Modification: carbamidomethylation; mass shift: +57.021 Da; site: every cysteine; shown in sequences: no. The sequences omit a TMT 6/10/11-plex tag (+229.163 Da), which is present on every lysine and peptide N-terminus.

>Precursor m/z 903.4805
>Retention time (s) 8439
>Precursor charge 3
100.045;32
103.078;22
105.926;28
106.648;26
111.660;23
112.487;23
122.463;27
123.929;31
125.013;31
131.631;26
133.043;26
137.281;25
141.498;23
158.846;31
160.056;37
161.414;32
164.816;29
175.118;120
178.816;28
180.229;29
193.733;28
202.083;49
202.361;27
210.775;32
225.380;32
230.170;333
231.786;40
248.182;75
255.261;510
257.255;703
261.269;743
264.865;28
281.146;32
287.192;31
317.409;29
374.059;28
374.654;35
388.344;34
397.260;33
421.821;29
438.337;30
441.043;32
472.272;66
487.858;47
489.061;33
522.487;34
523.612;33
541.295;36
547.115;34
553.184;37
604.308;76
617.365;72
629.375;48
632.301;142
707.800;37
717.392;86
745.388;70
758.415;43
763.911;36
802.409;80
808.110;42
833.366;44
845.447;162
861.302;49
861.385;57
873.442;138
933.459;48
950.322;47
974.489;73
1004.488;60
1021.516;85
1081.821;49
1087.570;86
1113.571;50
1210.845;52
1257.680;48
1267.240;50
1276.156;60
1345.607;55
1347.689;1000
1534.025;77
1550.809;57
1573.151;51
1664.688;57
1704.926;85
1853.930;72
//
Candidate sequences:
  GANCIGAMKPYLESENNIIR (99%)
PTMs: only the fixed ones | Elemental formula: C111[13C]8H196N30[15N]2O35S2 | Monoisotopic mass: 2707.4191 Da | From protein: TIR domain-containing protein (MGAL_10B090429, A0A8B6FZ68) | Species: Mytilus galloprovincialis | Order not shown by the fragments: A2-N3, P10-Y11, N16-I19
Marked peaks:
m/z 133.04: imm C(cam)
m/z 175.12: y1
m/z 230.17: tag ion
m/z 287.19: b1
m/z 472.27: b3
m/z 604.31: a4
m/z 617.37: internal GAMK
m/z 629.38: y5
m/z 632.30: b4
m/z 717.39: a5
m/z 745.39: b5
m/z 758.42: y6
m/z 802.41: b6
m/z 845.45: y7
m/z 873.44: b7
m/z 974.49: y8
m/z 1004.49: b8
m/z 1087.57: y9
m/z 1347.69: y11
m/z 1704.93: y12

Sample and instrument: The sample was sourced from Mytilus galloprovincialis. The sample: run type: fraction series; material: gills; mixed conditions: control, solvent control (acetone) and TDCPP 10 µg/L at 7 and 28 days; extract: high pH reversed-phase peptide fraction; fraction: fraction 6. The proteins had been digested by trypsin. Instrument used: LTQ Orbitrap Elite.